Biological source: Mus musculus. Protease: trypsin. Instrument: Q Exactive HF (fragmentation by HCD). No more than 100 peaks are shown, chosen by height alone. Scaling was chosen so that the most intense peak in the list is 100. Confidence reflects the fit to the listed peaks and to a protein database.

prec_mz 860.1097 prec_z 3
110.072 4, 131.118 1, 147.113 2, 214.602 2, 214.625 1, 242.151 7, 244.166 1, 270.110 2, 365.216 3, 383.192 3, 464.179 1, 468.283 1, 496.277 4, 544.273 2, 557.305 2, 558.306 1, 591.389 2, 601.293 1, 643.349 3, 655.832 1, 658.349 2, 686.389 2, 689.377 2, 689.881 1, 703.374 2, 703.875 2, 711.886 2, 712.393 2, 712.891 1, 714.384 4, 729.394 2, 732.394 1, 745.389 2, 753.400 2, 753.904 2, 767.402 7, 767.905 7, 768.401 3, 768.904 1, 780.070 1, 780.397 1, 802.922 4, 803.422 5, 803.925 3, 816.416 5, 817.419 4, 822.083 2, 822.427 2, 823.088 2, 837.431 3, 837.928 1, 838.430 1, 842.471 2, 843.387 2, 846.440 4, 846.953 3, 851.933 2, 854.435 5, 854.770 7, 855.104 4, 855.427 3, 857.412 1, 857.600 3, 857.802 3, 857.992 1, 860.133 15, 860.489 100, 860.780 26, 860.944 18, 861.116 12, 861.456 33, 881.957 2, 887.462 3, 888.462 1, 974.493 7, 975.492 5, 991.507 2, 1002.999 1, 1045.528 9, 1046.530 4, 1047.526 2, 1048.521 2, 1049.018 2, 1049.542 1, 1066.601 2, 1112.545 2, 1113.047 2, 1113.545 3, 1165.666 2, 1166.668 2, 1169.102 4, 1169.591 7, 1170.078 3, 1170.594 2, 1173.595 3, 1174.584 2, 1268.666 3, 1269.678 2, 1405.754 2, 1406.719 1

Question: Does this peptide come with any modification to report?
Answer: Modifications to report: none.

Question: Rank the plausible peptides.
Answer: IQLQDAGRLAVCHQASASATPTSRP
Est. probability: 0.99

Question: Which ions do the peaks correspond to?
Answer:
| m/z | ion |
|---|---|
| 557.305 | y5 |
| 658.349 | y6 |
| 729.394 | y7 |
| 816.416 | y8 |
| 887.462 | y9 |
| 974.493 | y10 |
| 1045.528 | y11 |
| 1173.595 | y12 |
| 655.832 | y13^2+ |
| 1112.545 | y22^2+ |
| 1169.102 | y23^2+ |
| 242.151 | b2 |
| 1066.601 | b10 |
| 1165.666 | b11 |
| 1268.666 | b12 |
| 1405.754 | b13 |
| 703.374 | b13^2+ |
| 767.402 | b14^2+ |
| 802.922 | b15^2+ |
| 846.440 | b16^2+ |
| 881.957 | b17^2+ |
| 837.431 | b16-H2O^2+ |
| 1002.999 | b20-NH3^2+ |
| 854.435 | precursor-NH3^3+ |
| 110.072 | Imm-H |
| 558.306 | y5 13C |
| 703.875 | b13^2+ 13C |
| 767.905 | b14^2+ 13C |
| 768.401 | b14^2+ 13C2 |
| 768.904 | b14^2+ 13C3 |
| 803.422 | b15^2+ 13C |
| 803.925 | b15^2+ 13C2 |
| 817.419 | y8 13C |
| 837.928 | b16-H2O^2+ 13C |
| 838.430 | b16-H2O^2+ 13C2 |
| 854.770 | precursor-NH3^3+ 13C |
| 855.104 | precursor-NH3^3+ 13C2 |
| 888.462 | y9 13C |
| 975.492 | y10 13C |
| 1046.530 | y11 13C |
| 1047.526 | y11 13C2 |
| 1048.521 | y11 13C3 |
| 1113.047 | y22^2+ 13C |
| 1113.545 | y22^2+ 13C2 |
| 1166.668 | b11 13C |
| 1269.678 | b12 13C |

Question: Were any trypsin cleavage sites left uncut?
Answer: The count is 1, after R8.

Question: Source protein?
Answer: Mitochondrial glutamate carrier 2 (Slc25a18, Q9DB41), residues 133 to 157.